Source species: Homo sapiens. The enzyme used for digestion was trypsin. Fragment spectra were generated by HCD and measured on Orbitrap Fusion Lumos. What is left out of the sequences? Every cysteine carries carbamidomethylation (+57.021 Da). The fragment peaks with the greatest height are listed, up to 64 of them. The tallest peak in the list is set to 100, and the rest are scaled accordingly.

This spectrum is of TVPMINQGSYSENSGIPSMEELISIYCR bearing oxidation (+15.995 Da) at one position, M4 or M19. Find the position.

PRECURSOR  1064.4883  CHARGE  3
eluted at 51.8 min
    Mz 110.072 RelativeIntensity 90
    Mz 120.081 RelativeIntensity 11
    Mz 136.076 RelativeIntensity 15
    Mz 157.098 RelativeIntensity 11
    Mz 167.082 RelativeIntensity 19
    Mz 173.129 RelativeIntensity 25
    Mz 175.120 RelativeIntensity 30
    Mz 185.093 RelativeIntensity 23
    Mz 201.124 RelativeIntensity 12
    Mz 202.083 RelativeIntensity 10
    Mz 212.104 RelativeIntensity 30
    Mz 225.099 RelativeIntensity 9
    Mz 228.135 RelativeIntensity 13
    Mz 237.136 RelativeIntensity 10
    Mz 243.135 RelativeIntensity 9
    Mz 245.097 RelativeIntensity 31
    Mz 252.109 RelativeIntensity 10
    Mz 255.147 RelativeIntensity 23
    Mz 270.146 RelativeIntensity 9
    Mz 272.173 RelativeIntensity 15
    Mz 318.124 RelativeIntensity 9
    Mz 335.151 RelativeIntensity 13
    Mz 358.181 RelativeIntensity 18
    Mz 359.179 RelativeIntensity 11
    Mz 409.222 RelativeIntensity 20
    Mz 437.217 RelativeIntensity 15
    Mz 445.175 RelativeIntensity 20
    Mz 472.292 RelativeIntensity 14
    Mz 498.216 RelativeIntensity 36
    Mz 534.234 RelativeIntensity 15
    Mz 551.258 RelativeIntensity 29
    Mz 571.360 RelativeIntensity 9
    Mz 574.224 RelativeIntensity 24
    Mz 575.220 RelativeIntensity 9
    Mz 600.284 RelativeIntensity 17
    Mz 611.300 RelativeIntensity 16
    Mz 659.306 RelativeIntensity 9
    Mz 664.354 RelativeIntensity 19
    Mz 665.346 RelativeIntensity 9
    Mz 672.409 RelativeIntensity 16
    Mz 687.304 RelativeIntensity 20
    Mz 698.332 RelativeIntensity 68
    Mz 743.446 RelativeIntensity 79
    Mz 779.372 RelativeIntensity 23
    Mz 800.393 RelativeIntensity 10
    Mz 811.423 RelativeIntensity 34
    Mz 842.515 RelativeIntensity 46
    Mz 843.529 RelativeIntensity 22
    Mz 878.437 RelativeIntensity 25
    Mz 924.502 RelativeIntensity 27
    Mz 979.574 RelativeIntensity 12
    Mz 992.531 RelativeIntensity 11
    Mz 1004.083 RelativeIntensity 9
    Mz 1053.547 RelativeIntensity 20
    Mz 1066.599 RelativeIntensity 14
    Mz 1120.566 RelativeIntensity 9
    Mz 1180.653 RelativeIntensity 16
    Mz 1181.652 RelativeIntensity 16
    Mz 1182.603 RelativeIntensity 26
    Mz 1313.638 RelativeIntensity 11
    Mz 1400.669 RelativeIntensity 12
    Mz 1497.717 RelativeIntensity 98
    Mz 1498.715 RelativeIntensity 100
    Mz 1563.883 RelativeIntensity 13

The site of modification is M4; the peptide is TVPM[+15.9949]INQGSYSENSGIPSMEELISIYCR. Checked against y10 at 1313.638, y11 at 1400.669 and y12 at 1497.717: M4 fits, no fit for M19.

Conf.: 90%
Peak identities: y1 at 175.120, y2 at 335.151, y3 at 498.216, y4 at 611.300, y5 at 698.332, y6 at 811.423, y7 at 924.502, y8 at 1053.547, y10 at 1313.638, y11 at 1400.669, y12 at 1497.717, b2 at 201.124, y2-NH3 at 318.124, a2 at 173.129, int PM[+15.9949]I at 358.181, int PSME at 445.175, int PSMEE at 574.224, int PM[+15.9949]INQ at 600.284, int PSMEEL at 687.304, imm(Y) at 136.076, y12 isotope at 1498.715